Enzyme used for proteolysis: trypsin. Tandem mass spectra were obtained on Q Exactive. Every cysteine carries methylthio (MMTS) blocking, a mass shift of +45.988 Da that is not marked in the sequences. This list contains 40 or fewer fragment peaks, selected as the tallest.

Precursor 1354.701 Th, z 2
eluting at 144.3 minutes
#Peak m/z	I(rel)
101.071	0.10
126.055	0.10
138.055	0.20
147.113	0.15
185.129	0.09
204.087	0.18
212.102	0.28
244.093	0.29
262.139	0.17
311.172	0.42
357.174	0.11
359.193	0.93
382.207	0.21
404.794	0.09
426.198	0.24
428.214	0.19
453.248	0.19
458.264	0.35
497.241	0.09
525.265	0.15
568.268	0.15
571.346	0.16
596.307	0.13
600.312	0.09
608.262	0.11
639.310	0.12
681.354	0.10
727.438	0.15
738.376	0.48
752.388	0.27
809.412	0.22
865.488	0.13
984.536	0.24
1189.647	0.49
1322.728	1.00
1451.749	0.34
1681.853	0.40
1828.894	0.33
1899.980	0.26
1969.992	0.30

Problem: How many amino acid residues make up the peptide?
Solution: The peptide has 26 residues.

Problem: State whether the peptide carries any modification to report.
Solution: No, none to report.

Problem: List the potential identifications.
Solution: ALQDPNVAAFMVEPIQGEAGVIVPDK (prob. 0.99)

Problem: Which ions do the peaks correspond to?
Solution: immonium Q = 101.071; y(1) = 147.113; b(2) = 185.129; int PN = 212.102; int QD = 244.093; y(2) = 262.139; int PNV = 311.172; int LQD = 357.174; y(3) = 359.193; int PNVA = 382.207; int DPNV = 426.198; b(4) = 428.214; int PNVAA = 453.248; y(4) = 458.264; b(5) = 525.265; y(5) = 571.346; int PIQGEA = 596.307; int PNVAAF = 600.312; b(6) = 639.310; y(7) = 727.438; b(7) = 738.376; b(8) = 809.412; y(10) = 984.536; y(13) = 1322.728; y(18) = 1899.980

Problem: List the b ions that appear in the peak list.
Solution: b2, b4, b5, b6, b7 and b8.

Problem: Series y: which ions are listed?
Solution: y1, y2, y3, y4, y5, y7, y10, y13 and y18.